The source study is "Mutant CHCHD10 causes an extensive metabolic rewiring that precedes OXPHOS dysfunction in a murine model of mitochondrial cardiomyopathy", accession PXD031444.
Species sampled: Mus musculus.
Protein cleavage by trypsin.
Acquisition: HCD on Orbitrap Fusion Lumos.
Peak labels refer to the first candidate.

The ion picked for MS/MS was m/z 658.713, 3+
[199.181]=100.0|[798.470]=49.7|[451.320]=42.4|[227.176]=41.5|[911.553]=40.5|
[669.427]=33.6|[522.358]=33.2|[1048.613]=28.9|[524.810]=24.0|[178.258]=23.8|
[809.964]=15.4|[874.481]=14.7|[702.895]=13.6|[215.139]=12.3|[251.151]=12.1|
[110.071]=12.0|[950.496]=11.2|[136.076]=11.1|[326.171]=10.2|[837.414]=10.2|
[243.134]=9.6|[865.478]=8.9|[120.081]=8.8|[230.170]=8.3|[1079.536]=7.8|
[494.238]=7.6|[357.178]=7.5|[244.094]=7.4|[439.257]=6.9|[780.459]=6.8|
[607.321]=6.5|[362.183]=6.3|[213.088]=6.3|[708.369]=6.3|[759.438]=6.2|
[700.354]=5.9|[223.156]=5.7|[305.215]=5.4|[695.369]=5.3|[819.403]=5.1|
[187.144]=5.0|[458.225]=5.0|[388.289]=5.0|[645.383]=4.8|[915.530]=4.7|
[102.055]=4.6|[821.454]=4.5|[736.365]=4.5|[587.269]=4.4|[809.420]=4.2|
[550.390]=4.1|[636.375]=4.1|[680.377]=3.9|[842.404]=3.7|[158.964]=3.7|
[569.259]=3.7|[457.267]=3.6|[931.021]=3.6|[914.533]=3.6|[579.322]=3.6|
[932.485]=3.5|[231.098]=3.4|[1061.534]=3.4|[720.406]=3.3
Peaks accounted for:
ion	m/z
y1 +K(+304.21)	451.320
y2 +A	522.358
y3 +F	669.427
y4 +E	798.470
y5 +L	911.553
y6 +H	1048.613
y6++	524.810
y8++ +QL	645.383
y9++ +D	702.895
y10++ +I	759.438
y11++ +T	809.964
y12++ +E	874.481
y13++ +L	931.021
b2 +LL	227.176
b4 +ET	457.267
y4-H2O	780.459
y8-H2O++	636.375
y12-H2O++	865.478
b4-H2O	439.257
a2	199.181
internal TI-CO	187.144
internal ET-H2O	213.088
internal TI	215.139
internal LH-CO	223.156
internal ET	231.098
internal LE	243.134
internal DQ	244.094
internal LH	251.151
internal IDQ	357.178
internal TIDQ	458.225
internal DQLH	494.238
immonium E	102.055
immonium H	110.071
immonium F	120.081
tag ion	305.215
Likeliest peptide: LLETIDQLHLEFAK(+304.21)
Assignment confidence: 0.99
PTMs: a TMTpro tag on K14
Molecular formula: C85[13C]7H149N19[15N]2O26
Calculated monoisotopic mass: 1973.1158 Da
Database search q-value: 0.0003
Measured neutral mass: 1973.117 Da
Residues the ladder does not order: Q7-L8